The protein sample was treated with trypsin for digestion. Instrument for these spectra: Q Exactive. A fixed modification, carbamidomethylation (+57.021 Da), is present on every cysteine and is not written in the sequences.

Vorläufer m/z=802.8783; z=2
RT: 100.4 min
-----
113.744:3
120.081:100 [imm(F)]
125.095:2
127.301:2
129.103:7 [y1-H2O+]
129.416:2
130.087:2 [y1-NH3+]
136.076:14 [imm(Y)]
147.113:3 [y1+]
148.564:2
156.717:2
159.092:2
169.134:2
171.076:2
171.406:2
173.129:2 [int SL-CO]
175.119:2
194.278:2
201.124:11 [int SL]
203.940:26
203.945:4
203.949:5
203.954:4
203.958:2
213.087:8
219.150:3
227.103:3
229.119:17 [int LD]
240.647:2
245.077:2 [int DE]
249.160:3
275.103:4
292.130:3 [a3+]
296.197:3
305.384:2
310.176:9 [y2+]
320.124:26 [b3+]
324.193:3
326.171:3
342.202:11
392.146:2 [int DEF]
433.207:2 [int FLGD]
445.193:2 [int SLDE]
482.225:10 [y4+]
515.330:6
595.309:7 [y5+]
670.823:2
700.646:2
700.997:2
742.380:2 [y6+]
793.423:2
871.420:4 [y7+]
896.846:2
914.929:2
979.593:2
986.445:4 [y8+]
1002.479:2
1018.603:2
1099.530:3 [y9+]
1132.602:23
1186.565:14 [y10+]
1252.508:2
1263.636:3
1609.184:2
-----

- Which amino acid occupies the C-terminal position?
  It is lysine (K).

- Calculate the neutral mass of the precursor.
  1603.742 Da; that is (m/z − 1.00728) times 2.

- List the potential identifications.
  DGFVSLDEFLGDYK
Estimated confidence: 0.99
Other contenders: -

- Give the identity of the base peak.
  Identity of m/z 120.081: imm(F) - the immonium ion of phenylalanine.

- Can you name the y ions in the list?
  y1, y2, y4, y5, y6, y7, y8, y9 and y10.